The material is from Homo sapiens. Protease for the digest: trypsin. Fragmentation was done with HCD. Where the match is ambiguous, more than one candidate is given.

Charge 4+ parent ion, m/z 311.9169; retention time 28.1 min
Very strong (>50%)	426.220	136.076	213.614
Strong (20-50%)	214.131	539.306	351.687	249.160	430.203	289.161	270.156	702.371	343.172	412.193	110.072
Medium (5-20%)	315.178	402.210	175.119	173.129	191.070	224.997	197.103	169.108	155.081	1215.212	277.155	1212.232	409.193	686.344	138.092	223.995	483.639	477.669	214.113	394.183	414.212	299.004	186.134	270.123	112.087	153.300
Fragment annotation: 110.072 imm. H, 112.087 imm. R-NH3, 136.076 imm. Y, 175.119 y1, 186.134 a2, 197.103 b2-NH3, 213.614 y3++, 214.131 b2, 249.160 internal-IY-CO, 270.156 y4++, 277.155 internal-IY, 289.161 y2, 315.178 a3, 343.172 b3, 351.687 y5++, 402.210 a4, 409.193 y3-NH3, 412.193 b4-H2O, 414.212 internal-YLH, 426.220 y3, 430.203 b4, 539.306 y4, 702.371 y5
Match: RGESIYLHNR - 99%
Elemental formula: C53H85N19O16; Monoisotopic mass: 1243.6422 Da; Intensity explained: 85%; Protein match: Golgi-associated RAB2 interactor protein 2 (GARIN2, Q8N9W8); Location: 57-66; Taxon: Homo sapiens; Precursor neutral mass: 1243.638 Da; Order not shown by the fragments: R1-G2